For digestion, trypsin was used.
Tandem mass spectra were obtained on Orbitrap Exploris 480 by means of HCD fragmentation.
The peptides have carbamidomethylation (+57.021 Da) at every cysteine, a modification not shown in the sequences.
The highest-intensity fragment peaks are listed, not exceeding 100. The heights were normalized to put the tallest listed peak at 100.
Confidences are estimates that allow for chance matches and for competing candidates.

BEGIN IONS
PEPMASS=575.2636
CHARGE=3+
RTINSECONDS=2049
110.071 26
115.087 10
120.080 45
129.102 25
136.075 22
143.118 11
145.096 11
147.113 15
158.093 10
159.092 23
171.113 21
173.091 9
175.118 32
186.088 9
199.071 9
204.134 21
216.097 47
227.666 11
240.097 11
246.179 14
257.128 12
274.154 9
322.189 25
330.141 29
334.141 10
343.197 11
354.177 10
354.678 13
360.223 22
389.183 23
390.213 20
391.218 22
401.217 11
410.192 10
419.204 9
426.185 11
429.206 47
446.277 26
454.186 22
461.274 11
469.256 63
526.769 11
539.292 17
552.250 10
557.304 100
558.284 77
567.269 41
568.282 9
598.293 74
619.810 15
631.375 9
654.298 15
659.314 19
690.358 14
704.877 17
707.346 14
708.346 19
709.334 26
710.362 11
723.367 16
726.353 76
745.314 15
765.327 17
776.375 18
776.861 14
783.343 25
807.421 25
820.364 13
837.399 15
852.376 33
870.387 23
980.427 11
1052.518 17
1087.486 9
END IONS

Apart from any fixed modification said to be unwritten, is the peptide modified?
No modifications to list.

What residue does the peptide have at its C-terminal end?
R = arginine.

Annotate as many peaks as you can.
{"y1 +R": 175.118, "y2 +F": 322.189, "y3 +F": 469.256, "y4 +E": 598.293, "y5 +Q": 726.353, "b2 +AN": 186.088, "b4 +MH": 454.186, "b5 +I": 567.269, "b6 +S": 654.298, "b7 +E": 783.343, "b8 +S": 870.387, "y5-H2O": 708.346, "y5-NH3": 709.334, "y5-H2O 2+": 354.678, "y6-NH3": 837.399, "y6-NH3 2+": 419.204, "b7-H2O": 765.327, "b8-H2O": 852.376, "b9-H2O": 980.427, "a2": 158.093, "imm(H)": 110.071, "imm(F)": 120.080}

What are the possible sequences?
ANMHISESQQEFFR
Reliability: 99%
Runners-up: none

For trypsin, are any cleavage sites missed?
It has none.

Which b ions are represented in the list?
b2, b4, b5, b6, b7 and b8.

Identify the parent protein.
Uncharacterized protein C1orf21 (C1orf21, Q9H246), residues 88 to 101.